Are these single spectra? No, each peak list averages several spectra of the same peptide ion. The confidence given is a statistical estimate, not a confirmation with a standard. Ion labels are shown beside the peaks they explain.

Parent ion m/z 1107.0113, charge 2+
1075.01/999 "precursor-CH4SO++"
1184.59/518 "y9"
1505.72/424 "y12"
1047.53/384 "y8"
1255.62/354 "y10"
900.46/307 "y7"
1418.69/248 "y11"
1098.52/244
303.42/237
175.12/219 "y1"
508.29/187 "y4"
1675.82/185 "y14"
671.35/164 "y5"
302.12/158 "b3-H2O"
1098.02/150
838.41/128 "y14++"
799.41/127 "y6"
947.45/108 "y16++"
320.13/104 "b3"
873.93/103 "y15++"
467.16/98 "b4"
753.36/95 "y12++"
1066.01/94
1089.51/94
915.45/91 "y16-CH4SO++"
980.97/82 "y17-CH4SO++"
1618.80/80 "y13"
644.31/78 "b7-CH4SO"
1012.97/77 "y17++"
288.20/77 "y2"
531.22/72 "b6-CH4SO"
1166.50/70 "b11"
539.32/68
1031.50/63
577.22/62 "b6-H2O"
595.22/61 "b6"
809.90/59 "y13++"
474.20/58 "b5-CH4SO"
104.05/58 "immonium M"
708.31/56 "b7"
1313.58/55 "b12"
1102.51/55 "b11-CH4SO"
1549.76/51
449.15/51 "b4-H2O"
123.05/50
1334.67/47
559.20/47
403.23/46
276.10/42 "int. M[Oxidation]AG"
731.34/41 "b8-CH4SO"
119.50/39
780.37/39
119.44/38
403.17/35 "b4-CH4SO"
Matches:
#1 STMM[Oxidation]AGLSYAHFTQYGYLR: high, 99%
PTMs: oxidation on M4 | Elemental formula: C99H145N25O29S2 | Calculated mass: 2212.0081 Da | Protein match: MltA-interacting protein (mipA, P0A908) | Protein positions: 107-125 | Protein's organism: Escherichia coli

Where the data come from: Sample origin: Escherichia coli. The spectra were recorded with HCD fragmentation.